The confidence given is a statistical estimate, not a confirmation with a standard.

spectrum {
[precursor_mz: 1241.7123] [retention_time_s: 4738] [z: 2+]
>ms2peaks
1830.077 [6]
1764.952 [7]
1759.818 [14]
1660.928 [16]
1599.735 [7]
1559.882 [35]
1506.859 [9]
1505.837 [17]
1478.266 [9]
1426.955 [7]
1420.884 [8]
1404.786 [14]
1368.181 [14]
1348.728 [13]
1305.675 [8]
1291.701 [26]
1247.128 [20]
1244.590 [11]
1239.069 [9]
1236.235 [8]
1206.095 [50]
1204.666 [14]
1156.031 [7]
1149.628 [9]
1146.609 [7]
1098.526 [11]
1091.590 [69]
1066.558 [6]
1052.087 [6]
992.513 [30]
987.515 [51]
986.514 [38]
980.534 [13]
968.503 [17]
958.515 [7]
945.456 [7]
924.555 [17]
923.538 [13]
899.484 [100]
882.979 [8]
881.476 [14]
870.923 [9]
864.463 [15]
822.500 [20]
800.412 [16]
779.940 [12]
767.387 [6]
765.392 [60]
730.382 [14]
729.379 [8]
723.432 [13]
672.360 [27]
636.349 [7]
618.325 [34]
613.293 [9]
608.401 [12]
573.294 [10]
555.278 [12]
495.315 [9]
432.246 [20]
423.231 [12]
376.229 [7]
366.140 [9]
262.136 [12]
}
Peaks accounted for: y3 at 423.231, b4 at 495.315, b5 at 608.401, y6 at 636.349, b6 at 723.432, b7 at 822.500, b8 at 923.538, y11 at 1149.628, y15 at 1559.882, y16 at 1660.928
Likeliest peptide: (+26.02)-ELLLLDVTPLSLGIETLGGVFTR (tentative, 40%); or none of these (tentative, 60%)

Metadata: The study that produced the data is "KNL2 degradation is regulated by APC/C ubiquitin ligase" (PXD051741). Organism(s): Arabidopsis thaliana. The sample: extract: IgG bead affinity purification, in-gel tryptic digest. The peptides result from digestion with trypsin. MS instrument: maXis.